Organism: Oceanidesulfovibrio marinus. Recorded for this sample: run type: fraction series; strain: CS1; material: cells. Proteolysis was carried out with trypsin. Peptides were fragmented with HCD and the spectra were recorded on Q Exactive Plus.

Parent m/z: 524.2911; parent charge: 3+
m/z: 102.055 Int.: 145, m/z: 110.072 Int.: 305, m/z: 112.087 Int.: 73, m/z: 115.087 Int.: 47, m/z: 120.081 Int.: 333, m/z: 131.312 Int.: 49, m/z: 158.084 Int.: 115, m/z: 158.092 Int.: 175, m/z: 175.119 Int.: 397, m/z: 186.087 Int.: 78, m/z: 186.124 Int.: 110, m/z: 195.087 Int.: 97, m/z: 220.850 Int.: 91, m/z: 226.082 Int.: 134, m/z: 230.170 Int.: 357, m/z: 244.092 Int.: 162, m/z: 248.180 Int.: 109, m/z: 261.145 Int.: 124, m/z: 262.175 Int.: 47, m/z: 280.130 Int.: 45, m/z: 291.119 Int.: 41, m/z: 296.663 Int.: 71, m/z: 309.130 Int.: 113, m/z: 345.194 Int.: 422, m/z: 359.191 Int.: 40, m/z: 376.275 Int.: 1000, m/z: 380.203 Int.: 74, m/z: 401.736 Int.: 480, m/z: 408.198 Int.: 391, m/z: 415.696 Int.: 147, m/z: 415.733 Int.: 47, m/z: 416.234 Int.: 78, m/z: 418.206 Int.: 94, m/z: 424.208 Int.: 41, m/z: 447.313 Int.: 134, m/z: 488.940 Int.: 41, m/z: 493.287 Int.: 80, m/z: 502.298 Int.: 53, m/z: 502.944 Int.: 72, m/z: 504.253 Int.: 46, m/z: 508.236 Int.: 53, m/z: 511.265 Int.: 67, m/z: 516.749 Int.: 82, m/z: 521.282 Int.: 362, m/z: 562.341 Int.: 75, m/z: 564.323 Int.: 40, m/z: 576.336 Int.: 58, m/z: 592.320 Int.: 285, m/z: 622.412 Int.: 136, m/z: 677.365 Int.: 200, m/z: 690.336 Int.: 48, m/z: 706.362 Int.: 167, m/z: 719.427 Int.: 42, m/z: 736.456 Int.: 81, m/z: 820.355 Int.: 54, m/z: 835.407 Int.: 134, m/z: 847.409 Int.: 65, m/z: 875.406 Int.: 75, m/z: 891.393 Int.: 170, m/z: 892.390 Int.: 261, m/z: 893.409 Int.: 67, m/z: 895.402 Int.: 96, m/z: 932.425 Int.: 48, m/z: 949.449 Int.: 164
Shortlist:
1) HGNVLANENVFK[+229.1629] | 99%
Modifications: a TMT 6/10/11-plex tag on K12 | Formula: C67[13C]4H112N19[15N]O20 | Theoretical neutral mass: 1569.8466 Da | Matched intensity: 57% | Bonds covered: 10 of 11 | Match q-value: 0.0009 | Source protein: Class I SAM-dependent methyltransferase (E8L03_13100, A0ABX6NHS8) | Species: Oceanidesulfovibrio marinus | Observed mass: 1569.851 Da | Order not shown by the fragments: H1-G2
Matched peaks: 376.275 is y1 | 262.175 is y2++ | 622.412 is y3 | 736.456 is y4 | 195.087 is b2 | 309.130 is b3 | 408.198 is b4 | 521.282 is b5 | 261.145 is b5++ | 592.320 is b6 | 296.663 is b6++ | 706.362 is b7 | 835.407 is b8 | 418.206 is b8++ | 949.449 is b9 | 719.427 is y4-NH3 | 291.119 is b3-H2O | 504.253 is b5-NH3 | 932.425 is b9-NH3 | 380.203 is a4 | 493.287 is a5 | 564.323 is a6 | 158.092 is int. AN-CO | 186.087 is int. AN | 226.082 is int. NE-H2O | 244.092 is int. NE | 102.055 is E immonium | 110.072 is H immonium | 120.081 is F immonium | 230.170 is cleaved tag